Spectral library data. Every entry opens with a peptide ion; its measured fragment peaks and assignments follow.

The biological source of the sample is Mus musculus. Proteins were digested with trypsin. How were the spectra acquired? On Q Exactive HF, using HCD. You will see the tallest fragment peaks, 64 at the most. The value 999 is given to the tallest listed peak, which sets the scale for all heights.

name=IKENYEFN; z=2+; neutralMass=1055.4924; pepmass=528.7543
#Peak m/z	height	annotation
120.081	999	Imm-F
126.055	59
129.066	85
129.102	676
130.050	58
130.086	103
133.061	689	y1
136.076	577	Imm-Y
143.118	114
147.076	77
147.113	98
156.077	436
157.134	264
171.076	70
171.113	185
175.119	169
177.102	66
183.112	154
183.149	71
185.129	203
185.165	108
187.145	60
195.113	97
197.129	77
197.165	59
201.123	202
204.135	103
207.112	171
211.144	70
215.139	71
217.081	72
217.118	141
225.098	82
225.160	111	b2-NH3
227.103	90
230.114	64
235.120	84
240.134	59
242.186	95	b2
243.109	140
243.134	63
244.093	91
253.130	113
256.165	314
260.160	145
263.102	149	y2-NH3
270.181	283
280.129	174	y2
288.202	61
293.114	102
327.203	105
334.175	70
340.186	68
344.156	167
345.224	62
371.230	122	b3
407.157	119	internal ENY
431.229	236
443.226	107
514.260	60
574.299	60
597.322	100
710.406	83
821.382	87
END
Confidence: fairly high, 95%